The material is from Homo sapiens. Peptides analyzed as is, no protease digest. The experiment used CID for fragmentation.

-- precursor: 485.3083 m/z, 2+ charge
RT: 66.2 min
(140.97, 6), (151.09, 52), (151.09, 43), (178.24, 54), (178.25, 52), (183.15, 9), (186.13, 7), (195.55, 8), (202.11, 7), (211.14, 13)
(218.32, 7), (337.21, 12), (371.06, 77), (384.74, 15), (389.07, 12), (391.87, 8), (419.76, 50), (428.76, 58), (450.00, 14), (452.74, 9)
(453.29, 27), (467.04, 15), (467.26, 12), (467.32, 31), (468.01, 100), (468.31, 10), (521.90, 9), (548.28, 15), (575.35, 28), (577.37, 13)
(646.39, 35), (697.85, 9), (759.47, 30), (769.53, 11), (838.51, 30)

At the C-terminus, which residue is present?
The residue is leucine or isoleucine (L/I).

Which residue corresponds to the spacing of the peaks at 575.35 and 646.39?
Peak-to-peak difference 71.04; matches alanine (A), residue mass 71.04.

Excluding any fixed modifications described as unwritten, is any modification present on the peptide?
The answer is no.

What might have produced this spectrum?
* LPIASSIRL [0.90]
* LPLALRTVS [0.10]
Different peptides fit this precursor.

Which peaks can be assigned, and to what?
y8 2+ 428.76, b8 2+ 419.76, y6 646.39, y7 759.47, b8 838.51, y5 575.35, b2 211.14, a2 183.15

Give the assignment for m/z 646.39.
The ion y6 accounts for m/z 646.39: the last 6 residues (ASSIRL), charge 1+.

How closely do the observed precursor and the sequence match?
The calculated value is m/z 485.3082, and the resulting error is +0.2 ppm.

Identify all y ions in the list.
y5, y6, y7 and y8.

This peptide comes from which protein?
Tuberin (TSC2, P49815), residues 604 to 612.